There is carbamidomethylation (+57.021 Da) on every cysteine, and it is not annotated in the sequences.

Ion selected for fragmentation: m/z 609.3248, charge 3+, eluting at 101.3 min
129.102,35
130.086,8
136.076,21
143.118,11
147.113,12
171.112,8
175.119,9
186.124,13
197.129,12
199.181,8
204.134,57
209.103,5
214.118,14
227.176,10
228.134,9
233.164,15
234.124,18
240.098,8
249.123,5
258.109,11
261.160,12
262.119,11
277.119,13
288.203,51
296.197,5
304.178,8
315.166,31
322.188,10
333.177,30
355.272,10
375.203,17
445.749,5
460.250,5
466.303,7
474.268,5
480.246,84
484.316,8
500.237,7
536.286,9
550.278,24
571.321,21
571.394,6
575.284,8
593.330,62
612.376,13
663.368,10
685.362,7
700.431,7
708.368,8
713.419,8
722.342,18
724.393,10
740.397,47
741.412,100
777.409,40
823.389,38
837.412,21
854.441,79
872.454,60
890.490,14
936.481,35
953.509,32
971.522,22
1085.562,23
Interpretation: HALPMINILTFDGDIR
Confidence: almost certain
Next best: nothing close
Modified residues: none | Molecular formula: C82H132N22O23S | Calculated monoisotopic mass: 1824.9556 Da | Mass error: -1.7 ppm | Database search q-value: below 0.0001 | Protein's organism: Escherichia coli | Measured neutral mass: 1824.953 Da | Residues the ladder does not order: H1-A2, P4-M5, G13-D14
Peak annotations:
129.102,35 "unassigned"
130.086,8 "unassigned"
136.076,21 "unassigned"
143.118,11 "unassigned"
147.113,12 "unassigned"
171.112,8 "unassigned"
175.119,9 "y_1"
186.124,13 "unassigned"
197.129,12 "unassigned"
199.181,8 "unassigned"
204.134,57 "unassigned"
209.103,5 "b_2"
214.118,14 "unassigned"
227.176,10 "unassigned"
228.134,9 "unassigned"
233.164,15 "unassigned"
234.124,18 "unassigned"
240.098,8 "unassigned"
249.123,5 "unassigned"
258.109,11 "unassigned"
261.160,12 "unassigned"
262.119,11 "unassigned"
277.119,13 "unassigned"
288.203,51 "y_2"
296.197,5 "unassigned"
304.178,8 "b_3-H2O"
315.166,31 "unassigned"
322.188,10 "b_3"
333.177,30 "unassigned"
355.272,10 "unassigned"
375.203,17 "unassigned"
445.749,5 "b_8 2+"
460.250,5 "y_4"
466.303,7 "unassigned"
474.268,5 "unassigned"
480.246,84 "unassigned"
484.316,8 "unassigned"
500.237,7 "unassigned"
536.286,9 "unassigned"
550.278,24 "b_5"
571.321,21 "unassigned"
571.394,6 "unassigned"
575.284,8 "y_5"
593.330,62 "unassigned"
612.376,13 "unassigned"
663.368,10 "b_6"
685.362,7 "unassigned"
700.431,7 "unassigned"
708.368,8 "unassigned"
713.419,8 "unassigned"
722.342,18 "y_6"
724.393,10 "unassigned"
740.397,47 "unassigned"
741.412,100 "unassigned"
777.409,40 "b_7"
823.389,38 "y_7"
837.412,21 "unassigned"
854.441,79 "unassigned"
872.454,60 "unassigned"
890.490,14 "b_8"
936.481,35 "y_8"
953.509,32 "unassigned"
971.522,22 "unassigned"
1085.562,23 "unassigned"
Probably mixed in: KLLEQEMVNFLFEGK/3 at m/z 608.99, with y_1 at 147.113; y_2 at 204.134; y_3 at 333.177; b_3 at 355.272; y_4 at 480.246; b_4 at 484.316; y_5 at 593.330; b_5 at 612.376; y_6 at 740.397; b_6 at 741.412; y_7 at 854.441; b_7 at 872.454; y_8 at 953.509; b_8 at 971.522; b_9 at 1085.562

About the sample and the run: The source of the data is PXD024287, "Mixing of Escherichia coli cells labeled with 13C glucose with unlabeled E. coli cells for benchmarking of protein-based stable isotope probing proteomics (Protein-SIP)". The analysed material came from Escherichia coli. The sample: strain: K-12; material: cell pellet; medium: M9 minimal medium with glucose. The digesting enzyme was trypsin. Spectra were acquired by HCD fragmentation; the instrument was Q Exactive Plus.